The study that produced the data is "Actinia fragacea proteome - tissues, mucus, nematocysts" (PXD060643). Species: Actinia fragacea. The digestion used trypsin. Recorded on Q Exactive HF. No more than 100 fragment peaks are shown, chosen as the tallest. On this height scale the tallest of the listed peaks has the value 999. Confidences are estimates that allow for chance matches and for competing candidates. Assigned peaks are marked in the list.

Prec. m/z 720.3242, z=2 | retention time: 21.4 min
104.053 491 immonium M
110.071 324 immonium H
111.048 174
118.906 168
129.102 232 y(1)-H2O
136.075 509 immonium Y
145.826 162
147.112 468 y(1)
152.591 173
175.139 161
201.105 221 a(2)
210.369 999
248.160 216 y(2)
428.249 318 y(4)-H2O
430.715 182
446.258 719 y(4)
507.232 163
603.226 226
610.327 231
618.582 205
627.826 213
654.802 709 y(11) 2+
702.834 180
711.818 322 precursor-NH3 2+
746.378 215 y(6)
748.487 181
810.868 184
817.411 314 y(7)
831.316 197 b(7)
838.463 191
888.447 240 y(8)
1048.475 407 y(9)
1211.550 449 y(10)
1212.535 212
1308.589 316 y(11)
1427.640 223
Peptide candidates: {"MPYC[Carbamidomethyl]AAHYPTTK": "99%"}
Mods: carbamidomethylation on C4
Molecular formula: C64H94N16O18S2
Theoretical neutral mass: 1438.6373 Da
Mass error: -2.4 ppm
Share of listed intensity explained: 61%
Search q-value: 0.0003
From protein: LIM and SH3 domain protein Lasp-like (LOC116300074, A0A6P8IDY0)
Position in protein: 50-61
Observed mass: 1438.634 Da
Stretches of unproven order: P9-T10